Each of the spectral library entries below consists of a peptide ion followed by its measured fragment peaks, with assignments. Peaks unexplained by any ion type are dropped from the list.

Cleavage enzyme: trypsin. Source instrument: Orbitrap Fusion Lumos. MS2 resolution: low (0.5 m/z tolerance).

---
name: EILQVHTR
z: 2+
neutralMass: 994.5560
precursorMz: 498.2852
peak_list:
- mz: 175.25
  intensity: 5
  assignment: "y(1)"
- mz: 215.20
  intensity: 33
  assignment: "a(2)"
- mz: 225.19
  intensity: 5
  assignment: "b(2)-H2O"
- mz: 243.22
  intensity: 17
  assignment: "b(2)"
- mz: 276.23
  intensity: 11
  assignment: "y(2)"
- mz: 338.30
  intensity: 8
  assignment: "b(3)-H2O"
- mz: 377.42
  intensity: 32
  assignment: "y(6)²⁺"
- mz: 395.36
  intensity: 5
  assignment: "y(3)-H2O"
- mz: 413.31
  intensity: 36
  assignment: "y(3)"
- mz: 433.92
  intensity: 10
  assignment: "y(7)²⁺"
- mz: 466.39
  intensity: 11
  assignment: "b(4)-H2O"
- mz: 484.37
  intensity: 6
  assignment: "b(4)"
- mz: 489.59
  intensity: 56
  assignment: "precursor-H2O²⁺"
- mz: 494.40
  intensity: 4
  assignment: "y(4)-H2O"
- mz: 512.38
  intensity: 54
  assignment: "y(4)"
- mz: 583.35
  intensity: 4
  assignment: "b(5)"
- mz: 623.40
  intensity: 14
  assignment: "y(5)-NH3"
- mz: 640.41
  intensity: 66
  assignment: "y(5)"
- mz: 702.42
  intensity: 6
  assignment: "b(6)-H2O"
- mz: 736.42
  intensity: 9
  assignment: "y(6)-NH3"
- mz: 753.46
  intensity: 100
  assignment: "y(6)"
- mz: 866.49
  intensity: 5
  assignment: "y(7)"
Match confidence: high

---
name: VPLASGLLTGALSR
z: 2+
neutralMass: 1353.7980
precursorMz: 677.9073
peak_list:
- mz: 169.17
  intensity: 5
  assignment: "a(2)"
- mz: 175.11
  intensity: 3
  assignment: "y(1)"
- mz: 197.10
  intensity: 11
  assignment: "b(2)"
- mz: 282.17
  intensity: 15
  assignment: "a(3)"
- mz: 310.23
  intensity: 8
  assignment: "b(3)"
- mz: 353.35
  intensity: 6
  assignment: "a(4)"
- mz: 381.36
  intensity: 12
  assignment: "b(4)"
- mz: 468.40
  intensity: 6
  assignment: "b(5)"
- mz: 503.34
  intensity: 11
  assignment: "y(5)"
- mz: 525.29
  intensity: 4
  assignment: "b(6)"
- mz: 604.37
  intensity: 25
  assignment: "y(6)"
- mz: 619.58
  intensity: 12
  assignment: "y(13)-H2O²⁺"
- mz: 628.56
  intensity: 66
  assignment: "y(13)²⁺"
- mz: 638.45
  intensity: 5
  assignment: "b(7)"
- mz: 669.18
  intensity: 11
  assignment: "precursor-H2O²⁺"
- mz: 717.43
  intensity: 29
  assignment: "y(7)"
- mz: 830.50
  intensity: 15
  assignment: "y(8)"
- mz: 887.57
  intensity: 45
  assignment: "y(9)"
- mz: 909.46
  intensity: 4
  assignment: "b(10)"
- mz: 956.66
  intensity: 4
  assignment: "y(10)-H2O"
- mz: 974.60
  intensity: 87
  assignment: "y(10)"
- mz: 980.72
  intensity: 5
  assignment: "b(11)"
- mz: 1027.72
  intensity: 4
  assignment: "y(11)-H2O"
- mz: 1045.65
  intensity: 100
  assignment: "y(11)"
- mz: 1093.68
  intensity: 4
  assignment: "b(12)"
- mz: 1158.72
  intensity: 64
  assignment: "y(12)"
- mz: 1255.78
  intensity: 12
  assignment: "y(13)"
Match confidence: high

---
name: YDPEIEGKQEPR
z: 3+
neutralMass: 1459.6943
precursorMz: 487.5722
peak_list:
- mz: 251.17
  intensity: 12
  assignment: "a(2)"
- mz: 272.25
  intensity: 14
  assignment: "y(2)"
- mz: 279.13
  intensity: 9
  assignment: "b(2)"
- mz: 357.82
  intensity: 5
  assignment: "y(6)²⁺"
- mz: 395.11
  intensity: 46
  assignment: "y(10)³⁺"
- mz: 401.29
  intensity: 3
  assignment: "y(3)"
- mz: 422.41
  intensity: 4
  assignment: "y(7)²⁺"
- mz: 478.62
  intensity: 13
  assignment: "y(8)²⁺"
- mz: 529.31
  intensity: 8
  assignment: "y(4)"
- mz: 534.43
  intensity: 9
  assignment: "y(9)-H2O²⁺"
- mz: 543.51
  intensity: 15
  assignment: "y(9)²⁺"
- mz: 592.01
  intensity: 100
  assignment: "y(10)²⁺"
- mz: 649.47
  intensity: 15
  assignment: "y(11)²⁺"
- mz: 657.44
  intensity: 3
  assignment: "y(5)"
- mz: 714.43
  intensity: 16
  assignment: "y(6)"
- mz: 843.45
  intensity: 21
  assignment: "y(7)"
- mz: 956.58
  intensity: 21
  assignment: "y(8)"
- mz: 1085.67
  intensity: 6
  assignment: "y(9)"
Match confidence: high

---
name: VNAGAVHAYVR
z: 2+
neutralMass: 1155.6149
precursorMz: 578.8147
peak_list:
- mz: 175.25
  intensity: 5
  assignment: "y(1)"
- mz: 186.26
  intensity: 5
  assignment: "a(2)"
- mz: 197.25
  intensity: 5
  assignment: "b(2)-NH3"
- mz: 214.27
  intensity: 21
  assignment: "b(2)"
- mz: 274.32
  intensity: 4
  assignment: "y(2)"
- mz: 285.29
  intensity: 8
  assignment: "b(3)"
- mz: 314.30
  intensity: 9
  assignment: "a(4)"
- mz: 323.48
  intensity: 11
  assignment: "y(5)²⁺"
- mz: 342.35
  intensity: 5
  assignment: "b(4)"
- mz: 372.95
  intensity: 8
  assignment: "y(6)²⁺"
- mz: 396.34
  intensity: 10
  assignment: "b(5)-NH3"
- mz: 413.36
  intensity: 15
  assignment: "b(5)"
- mz: 436.83
  intensity: 30
  assignment: "y(8)²⁺"
- mz: 437.47
  intensity: 9
  assignment: "y(3)"
- mz: 472.57
  intensity: 59
  assignment: "y(9)²⁺"
- mz: 495.38
  intensity: 4
  assignment: "b(6)-NH3"
- mz: 508.40
  intensity: 27
  assignment: "y(4)"
- mz: 512.32
  intensity: 17
  assignment: "b(6)"
- mz: 529.61
  intensity: 73
  assignment: "y(10)²⁺"
- mz: 621.46
  intensity: 5
  assignment: "a(7)"
- mz: 628.41
  intensity: 4
  assignment: "y(5)-NH3"
- mz: 632.39
  intensity: 3
  assignment: "b(7)-NH3"
- mz: 645.42
  intensity: 82
  assignment: "y(5)"
- mz: 649.36
  intensity: 7
  assignment: "b(7)"
- mz: 720.46
  intensity: 5
  assignment: "b(8)"
- mz: 744.50
  intensity: 53
  assignment: "y(6)"
- mz: 815.52
  intensity: 25
  assignment: "y(7)"
- mz: 872.56
  intensity: 85
  assignment: "y(8)"
- mz: 883.54
  intensity: 11
  assignment: "b(9)"
- mz: 926.55
  intensity: 3
  assignment: "y(9)-NH3"
- mz: 943.56
  intensity: 100
  assignment: "y(9)"
- mz: 982.54
  intensity: 6
  assignment: "b(10)"
- mz: 1040.57
  intensity: 3
  assignment: "y(10)-NH3"
- mz: 1057.60
  intensity: 22
  assignment: "y(10)"
Match confidence: high